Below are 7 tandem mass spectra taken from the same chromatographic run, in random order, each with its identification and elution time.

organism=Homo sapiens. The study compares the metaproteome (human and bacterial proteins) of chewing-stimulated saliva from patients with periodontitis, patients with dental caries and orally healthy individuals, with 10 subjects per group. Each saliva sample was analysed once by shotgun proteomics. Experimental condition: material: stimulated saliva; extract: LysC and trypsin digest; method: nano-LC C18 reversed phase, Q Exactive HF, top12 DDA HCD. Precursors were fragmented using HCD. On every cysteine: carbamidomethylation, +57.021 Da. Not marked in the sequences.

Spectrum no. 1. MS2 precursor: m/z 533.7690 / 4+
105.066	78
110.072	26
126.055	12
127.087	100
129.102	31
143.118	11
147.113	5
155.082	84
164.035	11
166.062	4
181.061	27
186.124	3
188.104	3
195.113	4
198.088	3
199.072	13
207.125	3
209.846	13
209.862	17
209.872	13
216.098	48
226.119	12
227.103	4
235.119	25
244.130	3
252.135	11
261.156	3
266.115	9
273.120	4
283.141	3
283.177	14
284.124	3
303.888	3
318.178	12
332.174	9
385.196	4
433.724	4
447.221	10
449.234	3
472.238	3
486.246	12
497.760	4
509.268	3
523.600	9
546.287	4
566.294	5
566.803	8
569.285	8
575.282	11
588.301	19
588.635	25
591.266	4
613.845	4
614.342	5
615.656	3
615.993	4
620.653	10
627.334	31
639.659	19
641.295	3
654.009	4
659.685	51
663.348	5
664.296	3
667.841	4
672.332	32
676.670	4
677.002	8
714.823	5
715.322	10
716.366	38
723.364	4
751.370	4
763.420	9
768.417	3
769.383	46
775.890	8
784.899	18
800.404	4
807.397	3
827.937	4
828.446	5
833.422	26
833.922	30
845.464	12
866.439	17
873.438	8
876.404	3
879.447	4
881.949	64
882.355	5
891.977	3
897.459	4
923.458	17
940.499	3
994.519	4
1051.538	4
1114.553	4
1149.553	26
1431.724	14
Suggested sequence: SQGPPPHPGKPEGPPPQEGNK [confident, 99%]
Peak identities:
147.113: y1
261.156: y2
318.178: y3
447.221: y4
575.282: y5
672.332: y6
769.383: y7
385.196: y7(2+)
866.439: y8
433.724: y8(2+)
923.458: y9
1149.553: y11
667.841: y13(2+)
1431.724: y14
716.366: y14(2+)
784.899: y15(2+)
523.600: y15(3+)
833.422: y16(2+)
881.949: y17(2+)
588.301: y17(3+)
620.653: y18(3+)
639.659: y19(3+)
216.098: b2
273.120: b3
129.102: y1-H2O
244.130: y2-NH3
751.370: y7-H2O
775.890: y15-H2O(2+)
873.438: y17-NH3(2+)
198.088: b2-H2O
199.072: b2-NH3
188.104: a2
252.135: internal GPP
266.115: internal PEG-H2O
283.141: internal QGP
283.177: internal PGK
284.124: internal PEG
332.174: internal PPH
486.246: internal PPHPG
566.294: internal PGKPEG
614.342: internal PPHPGK
110.072: immonium H
588.635: y17(3+) isotope
833.922: y16(2+) isotope
Recorded at 36.7 min

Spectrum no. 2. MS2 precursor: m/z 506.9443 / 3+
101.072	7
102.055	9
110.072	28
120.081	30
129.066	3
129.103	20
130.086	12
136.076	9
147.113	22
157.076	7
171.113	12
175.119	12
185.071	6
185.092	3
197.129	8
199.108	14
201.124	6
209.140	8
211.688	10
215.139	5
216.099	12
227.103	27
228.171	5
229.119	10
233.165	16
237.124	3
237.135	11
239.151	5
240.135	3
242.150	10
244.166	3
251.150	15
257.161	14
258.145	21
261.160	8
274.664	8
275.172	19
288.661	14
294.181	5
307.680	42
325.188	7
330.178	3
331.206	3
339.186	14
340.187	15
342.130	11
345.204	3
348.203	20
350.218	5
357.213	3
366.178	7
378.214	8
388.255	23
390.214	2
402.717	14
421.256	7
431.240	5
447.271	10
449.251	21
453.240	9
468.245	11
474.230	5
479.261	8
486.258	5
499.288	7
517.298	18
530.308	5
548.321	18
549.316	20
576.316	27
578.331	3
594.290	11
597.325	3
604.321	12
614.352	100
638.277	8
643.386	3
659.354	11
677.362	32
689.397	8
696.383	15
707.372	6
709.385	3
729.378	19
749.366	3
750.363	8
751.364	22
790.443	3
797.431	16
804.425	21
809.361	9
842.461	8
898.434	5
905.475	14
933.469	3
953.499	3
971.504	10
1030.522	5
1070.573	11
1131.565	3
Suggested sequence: TPLHVEIDPEIQK [confident, 99%]
Peak identities:
147.113: y1
275.172: y2
388.255: y3
517.298: y4
614.352: y5
307.680: y5(2+)
729.378: y6
842.461: y7
971.504: y8
486.258: y8(2+)
1070.573: y9
604.321: y10(2+)
709.385: y12(2+)
199.108: b2
449.251: b4
548.321: b5
274.664: b5(2+)
677.362: b6
339.186: b6(2+)
790.443: b7
905.475: b8
453.240: b8(2+)
1131.565: b10
129.103: y1-H2O
130.086: y1-NH3
257.161: y2-H2O
258.145: y2-NH3
499.288: y4-H2O
597.325: y5-NH3
953.499: y8-H2O
294.181: b3-H2O
431.240: b4-H2O
530.308: b5-H2O
659.354: b6-H2O
330.178: b6-H2O(2+)
171.113: a2
421.256: a4
201.124: internal VE-CO
209.140: internal HV-CO
227.103: internal PE
229.119: internal VE
237.135: internal HV
242.150: internal IQ
251.150: internal LH
340.187: internal PEI
342.130: internal DPE
348.203: internal PLH
350.218: internal LHV
366.178: internal HVE
447.271: internal PLHV
468.245: internal PEIQ
479.261: internal LHVE
576.316: internal PLHVE
689.397: internal PLHVEI
101.072: immonium Q
102.055: immonium E
110.072: immonium H
Recorded at 97.3 min

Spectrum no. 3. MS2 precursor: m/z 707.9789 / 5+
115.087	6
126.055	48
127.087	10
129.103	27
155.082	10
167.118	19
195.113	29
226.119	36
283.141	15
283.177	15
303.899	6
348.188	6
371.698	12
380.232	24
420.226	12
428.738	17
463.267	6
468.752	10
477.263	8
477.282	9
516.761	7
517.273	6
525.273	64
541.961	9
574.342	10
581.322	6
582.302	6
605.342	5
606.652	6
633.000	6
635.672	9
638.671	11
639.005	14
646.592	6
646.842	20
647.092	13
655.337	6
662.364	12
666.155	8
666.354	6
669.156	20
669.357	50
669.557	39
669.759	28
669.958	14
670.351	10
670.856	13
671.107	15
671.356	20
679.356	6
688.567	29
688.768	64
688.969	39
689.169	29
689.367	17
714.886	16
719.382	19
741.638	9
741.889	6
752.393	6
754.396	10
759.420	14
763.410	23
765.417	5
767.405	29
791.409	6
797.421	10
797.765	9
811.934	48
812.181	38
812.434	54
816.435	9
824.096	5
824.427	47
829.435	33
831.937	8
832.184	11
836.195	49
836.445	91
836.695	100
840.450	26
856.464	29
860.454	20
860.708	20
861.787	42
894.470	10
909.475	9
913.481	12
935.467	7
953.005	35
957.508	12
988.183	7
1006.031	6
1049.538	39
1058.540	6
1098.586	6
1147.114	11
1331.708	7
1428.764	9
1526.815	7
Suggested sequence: PPPPGKPQGPPPQGGNKPQGPPPPGKPQGPPPQGGSK [confident, 99%]
Peak identities:
348.188: y4
670.351: y7
767.405: y8
824.427: y9
1049.538: y11
525.273: y11(2+)
1331.708: y14
666.354: y14(2+)
1428.764: y15
714.886: y15(2+)
763.410: y16(2+)
811.934: y17(2+)
840.450: y18(2+)
953.005: y20(2+)
635.672: y20(3+)
754.396: y24(3+)
829.435: y26(3+)
861.787: y27(3+)
988.183: y31(3+)
669.156: y35(5+)
688.567: y36(5+)
195.113: b2
856.464: b9
428.738: b9(2+)
477.263: b10(2+)
752.393: b16(2+)
816.435: b17(2+)
957.508: b20(2+)
638.671: b20(3+)
1006.031: b21(2+)
129.103: y1-H2O
935.467: y10-NH3
516.761: y11-NH3(2+)
831.937: y18-NH3(2+)
420.226: b9-NH3(2+)
468.752: b10-NH3(2+)
517.273: b11-NH3(2+)
167.118: a2
283.141: internal PQG
283.177: internal PGK
380.232: internal PPGK
477.282: internal PPPGK
582.302: internal PQGGNK
605.342: internal PPGKPQ
639.005: b20(3+) isotope
669.357: y35(5+) isotope
669.557: y35(5+) 2nd isotope
669.759: y35(5+) 3rd isotope
688.768: y36(5+) isotope
688.969: y36(5+) 2nd isotope
689.169: y36(5+) 3rd isotope
812.434: y17(2+) isotope
Recorded at 49.1 min

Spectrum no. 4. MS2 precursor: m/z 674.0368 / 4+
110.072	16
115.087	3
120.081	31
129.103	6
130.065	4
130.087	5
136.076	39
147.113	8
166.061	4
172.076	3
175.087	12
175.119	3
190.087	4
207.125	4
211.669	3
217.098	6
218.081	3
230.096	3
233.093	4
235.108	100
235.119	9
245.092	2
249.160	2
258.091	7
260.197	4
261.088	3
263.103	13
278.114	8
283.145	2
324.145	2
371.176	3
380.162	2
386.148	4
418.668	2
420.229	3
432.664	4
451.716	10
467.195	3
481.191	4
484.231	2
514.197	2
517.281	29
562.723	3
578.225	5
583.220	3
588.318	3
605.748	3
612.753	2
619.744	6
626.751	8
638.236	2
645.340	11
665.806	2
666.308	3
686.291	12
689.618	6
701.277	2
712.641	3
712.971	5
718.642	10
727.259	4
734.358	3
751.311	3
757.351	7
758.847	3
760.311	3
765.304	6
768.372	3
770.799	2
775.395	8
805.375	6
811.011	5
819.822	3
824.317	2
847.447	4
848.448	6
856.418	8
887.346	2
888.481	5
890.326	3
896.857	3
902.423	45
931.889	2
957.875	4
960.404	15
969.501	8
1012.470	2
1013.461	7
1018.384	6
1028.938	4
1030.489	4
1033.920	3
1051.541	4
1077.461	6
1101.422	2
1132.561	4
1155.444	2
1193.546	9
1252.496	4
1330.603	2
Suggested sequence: DFYNPHGGCEWHYQPCGAPCLK [confident, 99%]
Peak identities:
147.113: y1
260.197: y2
420.229: y3
517.281: y4
588.318: y5
645.340: y6
805.375: y7
902.423: y8
451.716: y8(2+)
1030.489: y9
1193.546: y10
1330.603: y11
665.806: y11(2+)
758.847: y12(2+)
931.889: y15(2+)
960.404: y16(2+)
1028.938: y17(2+)
686.291: y17(3+)
1077.461: y18(2+)
718.642: y18(3+)
811.011: y20(3+)
263.103: b2
129.103: y1-H2O
130.087: y1-NH3
1013.461: y9-NH3
245.092: b2-H2O
887.346: b14-H2O(2+)
235.108: a2
207.125: internal PH-CO
230.096: internal PC-CO
235.119: internal PH
258.091: internal PC
278.114: internal YN
324.145: internal WH
371.176: internal PCL
386.148: internal QPC
638.236: internal PHGGCE
110.072: immonium H
120.081: immonium F
136.076: immonium Y
666.308: y11(2+) isotope
Recorded at 103.0 min

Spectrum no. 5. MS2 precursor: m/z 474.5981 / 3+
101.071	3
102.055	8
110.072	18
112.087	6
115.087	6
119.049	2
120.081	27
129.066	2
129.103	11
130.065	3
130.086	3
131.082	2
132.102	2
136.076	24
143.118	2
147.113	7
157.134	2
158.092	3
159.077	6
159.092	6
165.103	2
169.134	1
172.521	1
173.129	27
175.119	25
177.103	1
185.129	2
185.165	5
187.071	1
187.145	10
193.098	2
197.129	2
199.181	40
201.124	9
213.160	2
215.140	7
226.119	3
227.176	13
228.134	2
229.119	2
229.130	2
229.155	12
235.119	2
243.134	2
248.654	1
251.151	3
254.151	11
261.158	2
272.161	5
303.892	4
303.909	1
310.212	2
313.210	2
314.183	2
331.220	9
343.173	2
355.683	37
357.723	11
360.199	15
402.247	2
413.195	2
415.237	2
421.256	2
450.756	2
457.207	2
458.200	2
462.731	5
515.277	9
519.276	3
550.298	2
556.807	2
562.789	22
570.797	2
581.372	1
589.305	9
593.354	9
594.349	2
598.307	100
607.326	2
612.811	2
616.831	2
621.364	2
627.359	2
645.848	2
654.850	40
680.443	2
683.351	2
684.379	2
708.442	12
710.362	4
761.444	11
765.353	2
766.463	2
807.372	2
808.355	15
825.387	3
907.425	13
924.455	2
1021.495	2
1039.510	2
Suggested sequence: ILASIVDSYERR [confident, 99%]
Peak identities:
175.119: y1
331.220: y2
710.362: y5
355.683: y5(2+)
825.387: y6
413.195: y6(2+)
924.455: y7
462.731: y7(2+)
519.276: y8(2+)
562.789: y9(2+)
598.307: y10(2+)
654.850: y11(2+)
227.176: b2
158.092: y1-NH3
313.210: y2-H2O
807.372: y6-H2O
808.355: y6-NH3
907.425: y7-NH3
589.305: y10-H2O(2+)
645.848: y11-H2O(2+)
199.181: a2
131.082: internal AS-CO
157.134: internal LA-CO
159.077: internal AS
173.129: internal SI-CO
185.129: internal LA
185.165: internal IV-CO
201.124: internal SI
213.160: internal IV
254.151: internal LAS-H2O
272.161: internal LAS
102.055: immonium E
112.087: immonium R-NH3
136.076: immonium Y
Recorded at 98.3 min

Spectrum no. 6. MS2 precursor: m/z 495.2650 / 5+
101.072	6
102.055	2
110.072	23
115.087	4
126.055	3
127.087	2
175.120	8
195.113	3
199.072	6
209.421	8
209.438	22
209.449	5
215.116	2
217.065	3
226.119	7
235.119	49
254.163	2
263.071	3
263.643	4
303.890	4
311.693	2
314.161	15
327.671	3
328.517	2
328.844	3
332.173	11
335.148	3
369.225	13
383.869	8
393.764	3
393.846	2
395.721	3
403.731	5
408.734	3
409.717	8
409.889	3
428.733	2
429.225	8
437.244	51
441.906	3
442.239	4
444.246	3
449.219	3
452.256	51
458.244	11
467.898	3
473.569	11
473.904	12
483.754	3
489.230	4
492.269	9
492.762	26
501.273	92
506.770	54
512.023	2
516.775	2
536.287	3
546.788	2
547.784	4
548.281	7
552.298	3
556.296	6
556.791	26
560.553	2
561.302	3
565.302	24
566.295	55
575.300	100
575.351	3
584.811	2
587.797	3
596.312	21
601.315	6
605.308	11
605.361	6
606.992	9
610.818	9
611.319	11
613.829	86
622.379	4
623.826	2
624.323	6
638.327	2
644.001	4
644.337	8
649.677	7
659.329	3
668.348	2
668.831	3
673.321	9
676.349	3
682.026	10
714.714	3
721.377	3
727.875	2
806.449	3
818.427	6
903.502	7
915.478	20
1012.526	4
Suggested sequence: HPPPPQGRPQGPPQQGGHPRPPR [confident, 99%]
Peak identities:
175.120: y1
369.225: y3
622.379: y5
311.693: y5(2+)
408.734: y7(2+)
437.244: y8(2+)
501.273: y9(2+)
565.302: y10(2+)
613.829: y11(2+)
441.906: y12(3+)
606.992: y17(3+)
649.677: y18(3+)
682.026: y19(3+)
235.119: b2
332.173: b3
429.225: b4
215.116: b4(2+)
263.643: b5(2+)
327.671: b6(2+)
546.788: b10(2+)
575.300: b11(2+)
383.869: b11(3+)
623.826: b12(2+)
254.163: y2-H2O
428.733: y8-NH3(2+)
492.762: y9-NH3(2+)
556.791: y10-NH3(2+)
314.161: b3-H2O
566.295: b11-H2O(2+)
727.875: b14-NH3(2+)
195.113: internal PP
226.119: internal PQ
605.308: internal PQGPPQ
101.072: immonium Q
110.072: immonium H
442.239: y12(3+) isotope
Recorded at 34.2 min

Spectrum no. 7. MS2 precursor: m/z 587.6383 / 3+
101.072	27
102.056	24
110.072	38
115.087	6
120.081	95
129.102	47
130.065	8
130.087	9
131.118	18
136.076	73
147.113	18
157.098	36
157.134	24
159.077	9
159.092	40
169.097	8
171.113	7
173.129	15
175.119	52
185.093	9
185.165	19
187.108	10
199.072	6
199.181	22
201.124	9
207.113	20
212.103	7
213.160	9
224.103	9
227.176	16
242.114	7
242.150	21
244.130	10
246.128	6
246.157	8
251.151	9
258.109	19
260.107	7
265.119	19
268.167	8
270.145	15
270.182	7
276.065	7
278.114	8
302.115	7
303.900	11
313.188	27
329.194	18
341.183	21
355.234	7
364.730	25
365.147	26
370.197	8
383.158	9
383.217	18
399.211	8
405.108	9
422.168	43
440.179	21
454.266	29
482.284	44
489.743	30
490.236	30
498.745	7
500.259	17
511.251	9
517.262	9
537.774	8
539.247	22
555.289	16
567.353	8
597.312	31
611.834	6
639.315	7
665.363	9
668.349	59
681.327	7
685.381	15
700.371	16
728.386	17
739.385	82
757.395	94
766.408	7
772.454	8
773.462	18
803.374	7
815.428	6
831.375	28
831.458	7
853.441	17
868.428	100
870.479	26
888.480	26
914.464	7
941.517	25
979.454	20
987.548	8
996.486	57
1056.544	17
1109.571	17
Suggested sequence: [Gln->pyro-Glu]-QSPSGVILQEAADVHAR [confident, 99%]
Peak identities:
175.119: y1
246.157: y2
383.217: y3
482.284: y4
597.312: y5
668.349: y6
739.385: y7
370.197: y7(2+)
868.428: y8
996.486: y9
498.745: y9(2+)
1109.571: y10
555.289: y10(2+)
611.834: y11(2+)
199.072: b2
383.158: b4
440.179: b5
539.247: b6
979.454: y9-NH3
489.743: y9-H2O(2+)
490.236: y9-NH3(2+)
278.114: b3-H2O
365.147: b4-H2O
422.168: b5-H2O
511.251: a6
224.103: internal PSG-H2O
242.114: internal PSG
244.130: internal SGV
258.109: internal AAD
270.182: internal GVI
341.183: internal PSGV
355.234: internal ILQ
454.266: internal PSGVI
567.353: internal PSGVIL
101.072: immonium Q
102.056: immonium E
110.072: immonium H
Recorded at 123.4 min